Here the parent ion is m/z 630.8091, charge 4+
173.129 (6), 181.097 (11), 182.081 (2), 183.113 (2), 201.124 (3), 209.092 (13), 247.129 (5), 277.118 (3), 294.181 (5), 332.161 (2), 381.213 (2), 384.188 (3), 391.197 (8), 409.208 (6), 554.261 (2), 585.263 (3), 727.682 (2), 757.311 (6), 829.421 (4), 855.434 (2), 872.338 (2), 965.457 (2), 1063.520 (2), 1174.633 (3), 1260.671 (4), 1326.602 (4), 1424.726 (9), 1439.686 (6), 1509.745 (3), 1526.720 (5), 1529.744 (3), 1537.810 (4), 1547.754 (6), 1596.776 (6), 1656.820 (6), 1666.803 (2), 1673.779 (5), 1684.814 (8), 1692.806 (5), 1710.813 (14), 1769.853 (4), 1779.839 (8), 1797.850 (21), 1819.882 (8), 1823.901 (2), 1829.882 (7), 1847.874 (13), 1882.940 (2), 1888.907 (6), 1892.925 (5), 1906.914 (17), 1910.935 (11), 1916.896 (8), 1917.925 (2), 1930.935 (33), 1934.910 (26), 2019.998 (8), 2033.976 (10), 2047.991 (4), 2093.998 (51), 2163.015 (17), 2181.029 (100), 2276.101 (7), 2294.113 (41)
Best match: EPLSYTRFSLARQVDGDNSHVE (99%)
PTMs: none | Calculated monoisotopic mass: 2519.2041 Da | Error: +1.3 ppm | Explained intensity: 55% | Backbone bonds with an ion: 14 of 21 | From protein: Transferrin receptor protein 1 (TFRC, P02786) | Taxon: Homo sapiens
Peak annotations: int. LS-28 = 173.13; int. LS-18 = 183.11; int. LS = 201.12; b2-18 = 209.09; y2 = 247.13; y3 = 384.19; b4-18 = 409.21; y5 = 585.26; y19^3 = 727.68; y7 = 757.31; b7-18 = 829.42; y8 = 872.34; b9-18 = 1063.52; y12 = 1326.60; y13 = 1439.69; y14 = 1526.72; y15 = 1673.78; y16 = 1829.88; y17 = 1930.94; y18 = 2094.00; y19-18 = 2163.02; y19 = 2181.03; y20-18 = 2276.10; y20 = 2294.11

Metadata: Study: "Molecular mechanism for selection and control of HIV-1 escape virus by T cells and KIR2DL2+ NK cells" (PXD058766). Species listed for the study: Homo sapiens and Human immunodeficiency virus 1. Protease treatment was omitted before the peptides were measured. Spectra were acquired on Q Exactive HF.